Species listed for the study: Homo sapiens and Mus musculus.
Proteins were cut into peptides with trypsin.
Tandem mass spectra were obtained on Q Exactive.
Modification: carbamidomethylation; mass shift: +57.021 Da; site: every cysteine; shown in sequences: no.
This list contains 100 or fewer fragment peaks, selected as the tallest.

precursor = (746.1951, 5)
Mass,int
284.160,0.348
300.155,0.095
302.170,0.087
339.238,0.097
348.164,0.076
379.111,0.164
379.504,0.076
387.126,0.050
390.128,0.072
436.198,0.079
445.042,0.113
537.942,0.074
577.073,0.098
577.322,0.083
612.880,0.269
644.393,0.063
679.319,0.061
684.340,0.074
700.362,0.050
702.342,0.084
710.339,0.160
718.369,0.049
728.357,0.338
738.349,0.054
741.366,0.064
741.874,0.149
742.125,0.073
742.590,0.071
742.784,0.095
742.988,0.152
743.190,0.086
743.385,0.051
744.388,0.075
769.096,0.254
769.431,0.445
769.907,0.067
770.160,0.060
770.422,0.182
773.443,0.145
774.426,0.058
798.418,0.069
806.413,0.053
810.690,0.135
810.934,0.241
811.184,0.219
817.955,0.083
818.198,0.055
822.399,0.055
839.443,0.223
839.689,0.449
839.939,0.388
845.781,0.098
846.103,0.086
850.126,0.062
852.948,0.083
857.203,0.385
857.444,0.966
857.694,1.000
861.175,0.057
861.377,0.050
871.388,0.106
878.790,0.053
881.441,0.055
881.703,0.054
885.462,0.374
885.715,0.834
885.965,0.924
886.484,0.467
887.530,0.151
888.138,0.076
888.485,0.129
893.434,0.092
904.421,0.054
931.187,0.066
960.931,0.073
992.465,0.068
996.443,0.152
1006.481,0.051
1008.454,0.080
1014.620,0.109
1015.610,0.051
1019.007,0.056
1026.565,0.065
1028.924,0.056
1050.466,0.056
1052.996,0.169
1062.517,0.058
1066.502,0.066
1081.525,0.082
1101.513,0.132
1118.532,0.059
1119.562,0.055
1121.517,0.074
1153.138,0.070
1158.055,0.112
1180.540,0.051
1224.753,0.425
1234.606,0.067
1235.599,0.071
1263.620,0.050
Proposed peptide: STLADYSAQKDLEPESDRSAQPLPLKIEELALAK (tentative)
Assigned peaks: 644.393 is y6 | 773.443 is y7 | 1014.620 is y9 | 1224.753 is y11 | 612.880 is y11^2+ | 1153.138 is y21^2+ | 769.096 is y21^3+ | 888.138 is y24^3+ | 302.170 is b3 | 1180.540 is b11 | 284.160 is b3-H2O | 742.590 is p-H2O^5+ | 742.784 is p-NH3^5+ | 742.988 is p-NH3^5+ isotope | 743.190 is p-NH3^5+ 2nd isotope | 743.385 is p-NH3^5+ 3rd isotope | 769.431 is y21^3+ isotope